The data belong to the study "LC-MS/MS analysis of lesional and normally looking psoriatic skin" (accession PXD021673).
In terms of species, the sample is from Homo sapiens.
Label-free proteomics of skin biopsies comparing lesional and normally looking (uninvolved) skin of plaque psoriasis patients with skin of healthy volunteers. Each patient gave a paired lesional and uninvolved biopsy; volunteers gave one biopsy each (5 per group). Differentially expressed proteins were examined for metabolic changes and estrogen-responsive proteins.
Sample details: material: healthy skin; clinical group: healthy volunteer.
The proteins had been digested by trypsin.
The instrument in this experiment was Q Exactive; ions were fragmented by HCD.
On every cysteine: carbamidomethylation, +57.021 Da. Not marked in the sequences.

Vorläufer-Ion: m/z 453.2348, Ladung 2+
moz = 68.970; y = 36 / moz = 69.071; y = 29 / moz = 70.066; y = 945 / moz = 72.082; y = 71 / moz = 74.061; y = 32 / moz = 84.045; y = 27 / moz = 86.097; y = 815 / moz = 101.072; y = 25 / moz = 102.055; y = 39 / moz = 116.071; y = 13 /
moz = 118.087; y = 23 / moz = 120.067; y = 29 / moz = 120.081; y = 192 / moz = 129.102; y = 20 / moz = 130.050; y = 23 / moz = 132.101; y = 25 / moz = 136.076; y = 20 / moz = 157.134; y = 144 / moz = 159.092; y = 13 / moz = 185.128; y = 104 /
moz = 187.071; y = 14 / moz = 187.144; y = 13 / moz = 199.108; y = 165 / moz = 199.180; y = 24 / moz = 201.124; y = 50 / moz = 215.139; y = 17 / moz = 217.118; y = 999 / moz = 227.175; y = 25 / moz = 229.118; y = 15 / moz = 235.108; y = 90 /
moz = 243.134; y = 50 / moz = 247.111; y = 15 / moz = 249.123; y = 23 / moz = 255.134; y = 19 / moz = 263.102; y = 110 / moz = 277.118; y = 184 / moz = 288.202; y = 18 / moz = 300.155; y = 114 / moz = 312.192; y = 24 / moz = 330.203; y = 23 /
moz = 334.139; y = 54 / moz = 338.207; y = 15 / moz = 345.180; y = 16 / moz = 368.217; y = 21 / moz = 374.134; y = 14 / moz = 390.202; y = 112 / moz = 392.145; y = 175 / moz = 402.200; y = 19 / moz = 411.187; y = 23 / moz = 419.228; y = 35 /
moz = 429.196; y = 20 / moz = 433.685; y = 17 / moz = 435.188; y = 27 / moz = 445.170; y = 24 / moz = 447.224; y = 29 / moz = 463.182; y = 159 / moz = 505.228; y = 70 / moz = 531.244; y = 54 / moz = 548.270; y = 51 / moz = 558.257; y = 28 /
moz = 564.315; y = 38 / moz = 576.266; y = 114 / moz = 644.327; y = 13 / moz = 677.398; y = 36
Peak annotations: {"120.067": "y1 +T", "217.118": "y2 +P", "330.203": "y3 +L", "185.128": "b2 +IA", "300.155": "b3 +D", "447.224": "b4 +F", "576.266": "b5 +E", "102.055": "y1-H2O", "199.108": "y2-H2O", "312.192": "y3-H2O", "558.257": "b5-H2O", "157.134": "a2", "419.228": "a4", "548.270": "a5", "187.071": "AD internal", "215.139": "EL-CO internal", "235.108": "DF-CO internal", "243.134": "EL internal", "249.123": "FE-CO internal", "263.102": "DF internal", "277.118": "FE internal", "334.139": "ADF internal", "374.134": "DFE-H2O internal", "390.202": "FEL internal", "392.145": "DFE internal", "463.182": "ADFE internal", "505.228": "DFEL internal", "70.066": "imm P", "74.061": "imm T", "84.045": "imm E-H2O", "86.097": "imm L/I", "120.081": "imm F"}
Rank 1: IADFELPT
Estimated confidence: very high
Other candidates: none
Mods: none
Formula: C42H64N8O14
Mass error: +0.9 ppm
Protein: Apolipoprotein B-100 (APOB, P04114)
Residues: 3847-3854
Organism: Homo sapiens
Neutral mass: 904.455 Da
Residues the ladder does not order: I1-A2